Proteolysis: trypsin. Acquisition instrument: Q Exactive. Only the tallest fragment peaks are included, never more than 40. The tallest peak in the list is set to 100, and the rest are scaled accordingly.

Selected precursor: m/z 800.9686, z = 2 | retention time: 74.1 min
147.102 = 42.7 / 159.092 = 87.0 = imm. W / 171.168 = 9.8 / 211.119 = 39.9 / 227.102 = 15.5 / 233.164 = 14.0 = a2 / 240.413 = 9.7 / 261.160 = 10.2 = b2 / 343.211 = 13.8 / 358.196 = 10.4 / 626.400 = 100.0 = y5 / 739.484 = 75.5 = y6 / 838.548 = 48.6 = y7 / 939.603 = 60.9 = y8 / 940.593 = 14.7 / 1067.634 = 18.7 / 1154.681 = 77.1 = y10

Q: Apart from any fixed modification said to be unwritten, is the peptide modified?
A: Negative.

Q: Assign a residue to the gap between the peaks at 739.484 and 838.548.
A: A difference of 99.064 is observed; it matches valine (V), residue mass 99.068.

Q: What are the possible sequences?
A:
- LFWSQTVLPLQLR [0.99]

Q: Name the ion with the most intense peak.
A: m/z 626.400 is due to y5, that is, the last 5 residues (PLQLR), charge 1+.

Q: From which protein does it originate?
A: Hypothetical mannosyltransferase (BruAb1_0552, Q57EJ7), residues 67 to 79.

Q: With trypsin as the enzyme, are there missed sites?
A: None were missed.

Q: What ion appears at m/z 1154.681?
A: m/z 1154.681 is identified as y10, representing the last 10 residues (SQTVLPLQLR), charge 1+.